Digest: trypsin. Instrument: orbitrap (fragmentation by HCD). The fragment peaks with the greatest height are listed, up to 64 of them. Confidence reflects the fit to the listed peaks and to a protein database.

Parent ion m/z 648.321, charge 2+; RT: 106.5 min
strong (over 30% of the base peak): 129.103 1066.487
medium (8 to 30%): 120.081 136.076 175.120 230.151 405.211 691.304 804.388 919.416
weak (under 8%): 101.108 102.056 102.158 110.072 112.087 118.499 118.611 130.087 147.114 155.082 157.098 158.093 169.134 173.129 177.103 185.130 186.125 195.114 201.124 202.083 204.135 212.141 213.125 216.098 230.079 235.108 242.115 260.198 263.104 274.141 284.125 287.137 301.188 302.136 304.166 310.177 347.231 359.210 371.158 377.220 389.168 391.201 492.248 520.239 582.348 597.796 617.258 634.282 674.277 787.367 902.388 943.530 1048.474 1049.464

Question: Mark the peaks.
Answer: 175.120 y1 +R; 304.166 y2 +E; 405.211 y3 +T; 520.239 y4 +D; 634.282 y5 +N; 691.304 y6 +G; 1066.487 y9 +IDF; 597.796 y10++ +K; 230.151 b2 +TK; 158.093 y1-NH3; 287.137 y2-NH3; 617.258 y5-NH3; 674.277 y6-NH3; 1048.474 y9-H2O; 1049.464 y9-NH3; 212.141 b2-H2O; 213.125 b2-NH3; 101.108 immonium K; 102.056 immonium E; 112.087 immonium R-NH3; 120.081 immonium F

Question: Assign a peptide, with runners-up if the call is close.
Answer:
#1 TKIDFGNDTER (prob. 0.90)

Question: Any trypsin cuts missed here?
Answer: Count: 1. Location: after K2.

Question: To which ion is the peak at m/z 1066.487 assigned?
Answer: The ion y9 accounts for m/z 1066.487: the last 9 residues (IDFGNDTER), charge 1+.

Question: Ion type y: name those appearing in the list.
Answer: y1, y2, y3, y4, y5, y6, y9 and y10.